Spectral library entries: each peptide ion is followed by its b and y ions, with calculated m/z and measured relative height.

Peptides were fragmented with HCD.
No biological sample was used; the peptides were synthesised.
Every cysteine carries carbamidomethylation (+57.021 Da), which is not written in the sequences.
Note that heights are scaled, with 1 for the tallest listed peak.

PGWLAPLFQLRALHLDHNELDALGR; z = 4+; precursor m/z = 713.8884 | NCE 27
* 1200.151 -> 0.03 y21(2+)
* 1164.632 -> 0.09 y20(2+)
* 1024.517 -> 0.06 y9
* 919.165 -> 0.33 y24(3+)
* 915.015 -> 0.03 b16(2+)
* 900.157 -> 0.27 y23(3+)
* 887.458 -> 0.06 y8
* 838.131 -> 0.48 y22(3+)
* 800.436 -> 1.00 y21(3+)
* 776.757 -> 0.97 y20(3+)
* 773.415 -> 0.06 y7
* 644.373 -> 0.03 y6
* 626.818 -> 0.03 y11(2+)
* 570.276 -> 0.03 y10(2+)
* 525.282 -> 0.27 b5
* 512.762 -> 0.12 y9(2+)
* 454.245 -> 0.21 b4
* 416.262 -> 0.09 y4
* 341.161 -> 0.39 b3
* 155.081 -> 0.15 b2

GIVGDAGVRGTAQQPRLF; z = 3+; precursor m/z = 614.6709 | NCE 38
* 1017.548 -> 0.13 y9
* 960.526 -> 0.02 y8
* 859.478 -> 0.04 y7
* 836.450 -> 0.54 y16(2+)
* 788.441 -> 0.08 y6
* 786.916 -> 0.77 y15(2+)
* 758.405 -> 0.17 y14(2+)
* 704.371 -> 0.02 b15(2+)
* 700.891 -> 1.00 y13(2+)
* 665.373 -> 0.13 y12(2+)
* 660.383 -> 0.06 y5
* 636.862 -> 0.02 y11(2+)
* 587.328 -> 0.03 y10(2+)
* 532.324 -> 0.19 y4
* 279.170 -> 0.03 y2
* 270.181 -> 0.04 b3
* 171.113 -> 0.28 b2
* 166.086 -> 0.11 y1

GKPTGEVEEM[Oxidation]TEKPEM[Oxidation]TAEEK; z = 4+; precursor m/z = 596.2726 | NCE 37
* 1308.599 -> 0.03 y11
* 1207.551 -> 0.06 y10
* 1078.509 -> 0.17 y9
* 950.414 -> 1.00 y8
* 927.442 -> 0.14 b9
* 857.363 -> 0.06 y14(2+)
* 853.361 -> 0.08 y7
* 798.399 -> 0.22 b8
* 792.842 -> 0.11 y13(2+)
* 728.321 -> 0.22 y12(2+)
* 724.318 -> 0.23 y6
* 669.357 -> 0.40 b7
* 654.803 -> 0.38 y11(2+)
* 604.279 -> 0.13 y10(2+)
* 577.283 -> 0.30 y5
* 570.288 -> 0.71 b6
* 539.758 -> 0.37 y9(2+)
* 476.235 -> 0.31 y4
* 475.710 -> 0.26 y8(2+)
* 441.246 -> 0.07 b5
* 405.198 -> 0.17 y3
* 399.703 -> 0.02 b8(2+)
* 384.224 -> 0.07 b4
* 362.663 -> 0.02 y6(2+)
* 285.648 -> 0.04 b6(2+)
* 283.176 -> 0.03 b3
* 276.155 -> 0.58 y2
* 203.103 -> 0.12 y3(2+)
* 186.124 -> 0.80 b2
* 147.113 -> 0.37 y1

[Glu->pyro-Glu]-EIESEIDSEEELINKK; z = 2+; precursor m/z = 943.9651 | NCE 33
* 1533.764 -> 0.07 y13
* 1446.732 -> 0.09 y12
* 1317.690 -> 0.38 y11
* 1204.606 -> 0.86 y10
* 1089.579 -> 0.44 y9
* 1014.426 -> 0.03 b9
* 1002.547 -> 0.15 y8
* 885.384 -> 0.03 b8
* 873.504 -> 0.27 y7
* 831.907 -> 0.05 y14(2+)
* 798.352 -> 0.07 b7
* 767.386 -> 0.10 y13(2+)
* 744.461 -> 0.19 y6
* 723.870 -> 0.04 y12(2+)
* 683.325 -> 0.18 b6
* 659.348 -> 0.12 y11(2+)
* 615.419 -> 0.29 y5
* 602.806 -> 0.10 y10(2+)
* 570.241 -> 0.35 b5
* 545.293 -> 0.09 y9(2+)
* 502.335 -> 0.48 y4
* 441.198 -> 0.54 b4
* 389.251 -> 1.00 y3
* 354.166 -> 0.93 b3
* 275.208 -> 0.24 y2
* 225.123 -> 0.72 b2
* 147.113 -> 0.17 y1

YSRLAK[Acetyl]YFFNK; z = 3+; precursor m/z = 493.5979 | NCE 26
* 1072.583 -> 0.02 y8
* 1071.562 -> 0.03 b8
* 959.499 -> 0.01 y7
* 924.494 -> 0.12 b7
* 888.461 -> 0.06 y6
* 761.430 -> 0.32 b6
* 718.356 -> 0.49 y5
* 658.362 -> 1.00 y10(2+)
* 614.846 -> 0.20 y9(2+)
* 591.325 -> 0.23 b5
* 555.293 -> 0.53 y4
* 536.795 -> 0.02 y8(2+)
* 536.285 -> 0.03 b8(2+)
* 520.288 -> 0.04 b4
* 462.751 -> 0.09 b7(2+)
* 444.734 -> 0.07 y6(2+)
* 408.224 -> 0.36 y3
* 407.204 -> 0.06 b3
* 381.219 -> 0.40 b6(2+)
* 359.682 -> 0.07 y5(2+)
* 296.166 -> 0.02 b5(2+)
* 278.150 -> 0.07 y4(2+)
* 261.156 -> 0.20 y2
* 251.103 -> 0.02 b2
* 147.113 -> 0.07 y1

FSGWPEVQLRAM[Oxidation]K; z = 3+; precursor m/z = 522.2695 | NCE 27
* 1087.593 -> 0.05 y9
* 990.540 -> 0.01 y8
* 861.497 -> 0.03 y7
* 762.429 -> 0.04 y6
* 709.366 -> 0.22 y12(2+)
* 665.850 -> 0.30 y11(2+)
* 637.340 -> 0.07 y10(2+)
* 634.370 -> 0.05 y5
* 544.300 -> 1.00 y9(2+)
* 521.286 -> 0.01 y4
* 495.774 -> 0.02 y8(2+)
* 478.208 -> 0.04 b4
* 431.252 -> 0.02 y7(2+)
* 292.129 -> 0.02 b3
* 235.108 -> 0.11 b2

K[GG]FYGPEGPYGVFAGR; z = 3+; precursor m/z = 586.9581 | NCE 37
* 1210.553 -> 0.01 b10
* 1052.516 -> 0.04 y10
* 923.473 -> 0.14 y9
* 893.415 -> 0.20 b7
* 866.452 -> 0.19 y8
* 836.394 -> 0.04 b6
* 769.399 -> 0.51 y7
* 764.367 -> 0.01 b13(2+)
* 707.351 -> 0.02 b5
* 610.298 -> 0.29 b4
* 606.336 -> 1.00 y6
* 553.277 -> 0.11 b3
* 549.314 -> 0.18 y5
* 462.240 -> 0.01 y9(2+)
* 450.246 -> 0.51 y4
* 433.730 -> 0.04 y8(2+)
* 418.701 -> 0.02 b6(2+)
* 390.214 -> 0.06 b2
* 354.179 -> 0.02 b5(2+)
* 303.178 -> 0.17 y3
* 232.140 -> 0.07 y2
* 225.627 -> 0.01 y4(2+)
* 175.119 -> 0.14 y1